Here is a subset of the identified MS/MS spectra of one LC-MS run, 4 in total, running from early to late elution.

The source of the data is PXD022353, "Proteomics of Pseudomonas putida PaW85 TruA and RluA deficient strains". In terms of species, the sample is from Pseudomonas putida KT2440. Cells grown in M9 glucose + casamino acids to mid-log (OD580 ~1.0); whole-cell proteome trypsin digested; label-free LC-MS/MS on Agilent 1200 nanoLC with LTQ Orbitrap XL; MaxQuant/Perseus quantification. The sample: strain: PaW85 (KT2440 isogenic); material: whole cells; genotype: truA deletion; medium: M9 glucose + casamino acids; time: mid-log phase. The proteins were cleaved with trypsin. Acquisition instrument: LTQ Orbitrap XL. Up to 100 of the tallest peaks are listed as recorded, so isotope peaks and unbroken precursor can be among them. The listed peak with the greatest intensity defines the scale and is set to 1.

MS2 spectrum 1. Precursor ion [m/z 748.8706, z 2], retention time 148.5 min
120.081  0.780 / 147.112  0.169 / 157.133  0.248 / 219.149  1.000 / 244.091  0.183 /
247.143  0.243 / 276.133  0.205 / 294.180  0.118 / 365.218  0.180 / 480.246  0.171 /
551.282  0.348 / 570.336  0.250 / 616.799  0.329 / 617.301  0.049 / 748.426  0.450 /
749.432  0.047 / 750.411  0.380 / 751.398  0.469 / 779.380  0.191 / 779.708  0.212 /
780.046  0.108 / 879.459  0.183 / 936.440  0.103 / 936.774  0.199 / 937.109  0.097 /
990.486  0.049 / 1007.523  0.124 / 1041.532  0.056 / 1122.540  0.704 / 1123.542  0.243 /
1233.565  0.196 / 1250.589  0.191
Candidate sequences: {"VFQDQQSLADAFK": "99%"}
Monoisotopic mass: 1495.7307 Da
Organism: Pseudomonas putida
Stretches of unproven order: V1-F2, S7-L8
Explained peaks: 120.081 is imm F | 147.112 is y1 | 219.149 is a2 | 244.091 is int(QD) | 247.143 is b2 | 276.133 is int(FQ) | 294.180 is y2 | 365.218 is y3 | 480.246 is y4 | 551.282 is y5 | 616.799 is y11-H2O++ | 617.301 is y11-H2O++ isotope | 751.398 is y7 | 879.459 is y8 | 990.486 is y9-NH3 | 1007.523 is y9 | 1122.540 is y10 | 1123.542 is y10 isotope | 1233.565 is y11-NH3 | 1250.589 is y11

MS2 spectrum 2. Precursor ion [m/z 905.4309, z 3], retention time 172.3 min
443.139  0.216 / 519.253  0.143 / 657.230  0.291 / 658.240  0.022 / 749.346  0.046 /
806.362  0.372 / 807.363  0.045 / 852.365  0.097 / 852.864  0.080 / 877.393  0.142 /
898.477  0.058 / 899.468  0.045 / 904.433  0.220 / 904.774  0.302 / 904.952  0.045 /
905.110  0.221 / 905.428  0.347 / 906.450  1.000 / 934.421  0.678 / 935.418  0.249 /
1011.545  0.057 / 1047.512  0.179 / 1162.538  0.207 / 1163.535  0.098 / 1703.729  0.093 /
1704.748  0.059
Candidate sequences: {"QNLDISVGALPDDDVDIGAGTEGSAER": "90%"}
Monoisotopic mass: 2713.2679 Da
Organism: Pseudomonas putida
Stretches of unproven order: Q1-A9, P11-V15, T21-E22, G23-R27
Explained peaks: 443.139 is int(PDDD) | 519.253 is y5 | 749.346 is y7 | 806.362 is y8 | 807.363 is y8 isotope | 852.365 is y17++ | 852.864 is y17++ isotope | 877.393 is y9 | 898.477 is b9 | 905.428 is precursor+++ | 934.421 is y10 | 935.418 is y10 isotope | 1011.545 is b10 | 1047.512 is y11 | 1162.538 is y12 | 1163.535 is y12 isotope | 1703.729 is y17

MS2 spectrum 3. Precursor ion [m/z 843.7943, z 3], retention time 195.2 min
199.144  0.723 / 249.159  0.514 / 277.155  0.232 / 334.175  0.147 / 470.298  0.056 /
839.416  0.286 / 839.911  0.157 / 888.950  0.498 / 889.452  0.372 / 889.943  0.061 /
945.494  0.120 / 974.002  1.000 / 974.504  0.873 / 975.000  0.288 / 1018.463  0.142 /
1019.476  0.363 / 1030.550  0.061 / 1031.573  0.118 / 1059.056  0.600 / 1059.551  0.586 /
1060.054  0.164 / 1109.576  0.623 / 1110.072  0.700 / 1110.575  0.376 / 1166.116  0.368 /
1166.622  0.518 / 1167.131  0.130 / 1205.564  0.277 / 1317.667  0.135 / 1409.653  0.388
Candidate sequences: {"VVITGLGIVSC(+57.02)LGNDKATVTENLR": "90%"}
Monoisotopic mass: 2528.3632 Da
Organism: Pseudomonas putida
Stretches of unproven order: S10-L12, G13-D15, K16-R24
Explained peaks: 199.144 is b2 | 470.298 is b5 | 839.416 is y15++ | 839.911 is y15++ isotope | 888.950 is y16++ | 889.452 is y16++ isotope | 945.494 is y17++ | 974.002 is y18++ | 974.504 is y18++ isotope | 975.000 is y18++ 2nd isotope | 1030.550 is y19++ | 1031.573 is y9 | 1059.056 is y20++ | 1059.551 is y20++ isotope | 1060.054 is y20++ 2nd isotope | 1109.576 is y21++ | 1110.072 is y21++ isotope | 1110.575 is y21++ 2nd isotope | 1166.116 is y22++ | 1166.622 is y22++ isotope | 1167.131 is y22++ 2nd isotope | 1317.667 is y12

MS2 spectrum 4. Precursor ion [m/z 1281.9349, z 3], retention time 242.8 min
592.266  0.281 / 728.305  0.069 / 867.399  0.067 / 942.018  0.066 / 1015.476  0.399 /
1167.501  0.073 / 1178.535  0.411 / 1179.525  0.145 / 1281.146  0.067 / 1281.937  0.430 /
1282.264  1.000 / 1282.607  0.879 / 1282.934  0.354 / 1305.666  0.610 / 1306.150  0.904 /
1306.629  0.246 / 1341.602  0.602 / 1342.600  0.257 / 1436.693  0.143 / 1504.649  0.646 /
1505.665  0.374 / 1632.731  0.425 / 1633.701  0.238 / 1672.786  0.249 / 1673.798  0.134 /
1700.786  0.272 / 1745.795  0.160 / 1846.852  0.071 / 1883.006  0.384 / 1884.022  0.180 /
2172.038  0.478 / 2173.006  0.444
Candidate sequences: {"DSNKFQFAGGDYKLTPDLTLQYYYSNLEDFYK": "90%"}
Monoisotopic mass: 3842.7992 Da
Organism: Pseudomonas putida
Stretches of unproven order: D1-F5, Q6-F7, A8-D11, Y12-T15, P16-L18, S25-K32
Explained peaks: 592.266 is b5 | 867.399 is b7 | 1015.476 is y8 | 1167.501 is b11 | 1178.535 is y9 | 1281.937 is precursor+++ | 1282.264 is precursor+++ isotope | 1282.607 is precursor+++ 2nd isotope | 1282.934 is precursor+++ 3rd isotope | 1341.602 is y10 | 1342.600 is y10 isotope | 1504.649 is y11 | 1505.665 is y11 isotope | 1632.731 is y12 | 1672.786 is b15 | 1673.798 is b15 isotope | 1745.795 is y13 | 1846.852 is y14 | 2172.038 is y17